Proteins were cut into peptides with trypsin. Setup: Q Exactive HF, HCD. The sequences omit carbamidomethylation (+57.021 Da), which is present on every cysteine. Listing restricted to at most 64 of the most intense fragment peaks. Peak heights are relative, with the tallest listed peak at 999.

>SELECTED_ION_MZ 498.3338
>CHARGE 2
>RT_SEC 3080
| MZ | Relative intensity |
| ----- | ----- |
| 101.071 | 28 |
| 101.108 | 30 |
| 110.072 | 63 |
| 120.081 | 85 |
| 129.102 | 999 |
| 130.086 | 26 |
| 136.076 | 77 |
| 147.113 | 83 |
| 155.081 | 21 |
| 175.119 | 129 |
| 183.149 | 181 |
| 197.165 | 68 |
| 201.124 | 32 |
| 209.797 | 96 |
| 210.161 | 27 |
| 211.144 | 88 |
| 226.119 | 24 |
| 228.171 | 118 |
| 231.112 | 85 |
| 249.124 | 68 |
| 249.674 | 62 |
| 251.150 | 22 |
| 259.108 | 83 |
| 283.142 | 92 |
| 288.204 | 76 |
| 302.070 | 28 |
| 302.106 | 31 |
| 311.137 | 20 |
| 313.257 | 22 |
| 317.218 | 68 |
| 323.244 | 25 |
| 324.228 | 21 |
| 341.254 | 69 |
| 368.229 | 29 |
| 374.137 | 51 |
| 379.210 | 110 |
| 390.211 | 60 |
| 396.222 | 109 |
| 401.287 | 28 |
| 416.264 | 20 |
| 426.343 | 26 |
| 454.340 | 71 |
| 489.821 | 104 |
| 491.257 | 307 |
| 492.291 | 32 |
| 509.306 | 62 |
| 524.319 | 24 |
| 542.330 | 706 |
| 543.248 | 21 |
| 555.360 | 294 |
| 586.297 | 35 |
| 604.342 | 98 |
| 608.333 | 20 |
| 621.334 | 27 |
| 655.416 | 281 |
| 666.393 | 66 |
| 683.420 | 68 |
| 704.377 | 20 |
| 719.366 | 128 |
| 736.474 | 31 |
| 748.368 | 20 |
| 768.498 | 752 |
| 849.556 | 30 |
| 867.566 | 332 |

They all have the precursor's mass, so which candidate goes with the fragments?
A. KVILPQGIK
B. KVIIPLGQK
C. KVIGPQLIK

Candidate A. How many b and y ions match? 11 for A, 9 for B and 8 for C.

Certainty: 99%
Assigned peaks:
ion	m/z
imm. Q	101.071
a1	101.108
y1-H2O	129.102
y1-NH3	130.086
y1	147.113
b2-H2O	210.161
b2-NH3	211.144
internal PQ	226.119
b2	228.171
internal PQG	283.142
a3	313.257
y3	317.218
b3-H2O	323.244
b3-NH3	324.228
b3	341.254
internal LPQG	396.222
a4	426.343
b4	454.340
parent-NH3 2+	489.821
y5	542.330
y6	655.416
b7	736.474
y7	768.498
b8	849.556
y8	867.566